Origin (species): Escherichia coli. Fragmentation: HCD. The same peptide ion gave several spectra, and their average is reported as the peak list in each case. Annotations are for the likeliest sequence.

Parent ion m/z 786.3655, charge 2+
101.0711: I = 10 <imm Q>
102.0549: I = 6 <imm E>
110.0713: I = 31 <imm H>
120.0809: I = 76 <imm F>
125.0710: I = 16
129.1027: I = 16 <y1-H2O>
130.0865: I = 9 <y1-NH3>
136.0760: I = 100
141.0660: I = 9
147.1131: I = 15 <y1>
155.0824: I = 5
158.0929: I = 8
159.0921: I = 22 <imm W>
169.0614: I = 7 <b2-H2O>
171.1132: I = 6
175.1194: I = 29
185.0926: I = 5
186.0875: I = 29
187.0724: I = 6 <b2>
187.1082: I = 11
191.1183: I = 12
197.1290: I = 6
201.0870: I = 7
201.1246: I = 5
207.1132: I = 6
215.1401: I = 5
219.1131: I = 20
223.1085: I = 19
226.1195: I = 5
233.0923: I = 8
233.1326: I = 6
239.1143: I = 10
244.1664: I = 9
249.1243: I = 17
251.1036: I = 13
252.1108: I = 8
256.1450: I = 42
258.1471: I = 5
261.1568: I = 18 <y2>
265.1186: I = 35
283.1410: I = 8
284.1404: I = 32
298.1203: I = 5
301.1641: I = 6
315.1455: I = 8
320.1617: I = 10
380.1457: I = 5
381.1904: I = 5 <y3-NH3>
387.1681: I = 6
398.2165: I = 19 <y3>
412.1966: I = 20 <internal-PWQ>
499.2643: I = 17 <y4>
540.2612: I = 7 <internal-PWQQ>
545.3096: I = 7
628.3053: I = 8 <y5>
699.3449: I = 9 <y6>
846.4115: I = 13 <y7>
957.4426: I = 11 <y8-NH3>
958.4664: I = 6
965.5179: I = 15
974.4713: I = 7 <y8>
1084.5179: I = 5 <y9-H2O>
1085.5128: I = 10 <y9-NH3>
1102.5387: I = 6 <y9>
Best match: AN(deam)PWQQFAETHNK, probability 0.99
PTMs: deamidation on N2
Elemental formula: C70H98N20O22
Monoisotopic mass: 1570.7165 Da
Matched intensity: 38%
Bond coverage: 10 of 12
From protein: Small ribosomal subunit protein bS1 (rpsA, P0AG67)
Residues: 351-363
Organism: Escherichia coli
Stretches of unproven order: A1-N2, P3-W4